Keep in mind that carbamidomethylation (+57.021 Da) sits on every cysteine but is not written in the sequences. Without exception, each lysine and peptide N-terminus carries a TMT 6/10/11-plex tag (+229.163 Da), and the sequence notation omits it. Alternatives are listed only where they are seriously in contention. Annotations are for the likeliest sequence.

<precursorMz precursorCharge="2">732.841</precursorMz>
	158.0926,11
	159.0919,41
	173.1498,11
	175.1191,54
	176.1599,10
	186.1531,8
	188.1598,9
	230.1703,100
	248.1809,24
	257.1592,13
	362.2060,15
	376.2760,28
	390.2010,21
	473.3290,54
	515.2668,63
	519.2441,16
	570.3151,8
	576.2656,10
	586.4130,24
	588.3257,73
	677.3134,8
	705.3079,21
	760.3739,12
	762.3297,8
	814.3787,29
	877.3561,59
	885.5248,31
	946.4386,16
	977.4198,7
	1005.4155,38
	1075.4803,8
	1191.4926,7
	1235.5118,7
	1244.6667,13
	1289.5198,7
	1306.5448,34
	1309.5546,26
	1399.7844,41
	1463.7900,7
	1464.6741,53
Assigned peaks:
y1+ +R: 175.1191
y4+ +QWV: 588.3257
y6+ +GD: 760.3739
y8+ +GE: 946.4386
y9+ +E: 1075.4803
b1+ +C: 390.2010
b2+ +E: 519.2441
b3+ +G: 576.2656
b4+ +E: 705.3079
b5+ +G: 762.3297
b6+ +D: 877.3561
b7+ +Q: 1005.4155
b8+ +W: 1191.4926
y1-NH3+: 158.0926
y2-NH3+: 257.1592
y4-H2O+: 570.3151
a1+: 362.2060
a4+: 677.3134
a7+: 977.4198
prec+: 1464.6741
imm. W: 159.0919
intact tag: 230.1703
Peptide: CEGEGDQWVR (confidence 0.99)
Modifications: only the fixed ones

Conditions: Protease used: trypsin. Acquisition instrument: Q Exactive. Fragment m/z values are singly charged equivalents where a charge could be assigned, and as recorded otherwise.